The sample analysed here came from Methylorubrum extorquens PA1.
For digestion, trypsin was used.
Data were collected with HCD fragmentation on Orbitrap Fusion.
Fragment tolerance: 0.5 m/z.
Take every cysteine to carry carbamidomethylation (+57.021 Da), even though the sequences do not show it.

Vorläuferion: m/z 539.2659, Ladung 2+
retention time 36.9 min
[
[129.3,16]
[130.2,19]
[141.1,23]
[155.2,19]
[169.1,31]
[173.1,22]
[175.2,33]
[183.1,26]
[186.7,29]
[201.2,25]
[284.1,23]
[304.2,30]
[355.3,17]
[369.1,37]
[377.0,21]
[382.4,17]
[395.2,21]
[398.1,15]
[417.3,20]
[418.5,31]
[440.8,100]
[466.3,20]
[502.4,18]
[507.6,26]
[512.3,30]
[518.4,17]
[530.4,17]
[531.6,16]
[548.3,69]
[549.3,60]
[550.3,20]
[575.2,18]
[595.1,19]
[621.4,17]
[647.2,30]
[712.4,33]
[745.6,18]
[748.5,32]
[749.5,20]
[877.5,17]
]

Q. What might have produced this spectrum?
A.
1) EAETVMLER	very strong

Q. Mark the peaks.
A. 175.2 y1; 304.2 y2; 417.3 y3; 548.3 y4; 647.2 y5; 748.5 y6; 877.5 y7; 201.2 b2; 183.1 b2-H2O; 512.3 b5-H2O; 173.1 a2; 749.5 y6 13C

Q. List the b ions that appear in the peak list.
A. b2.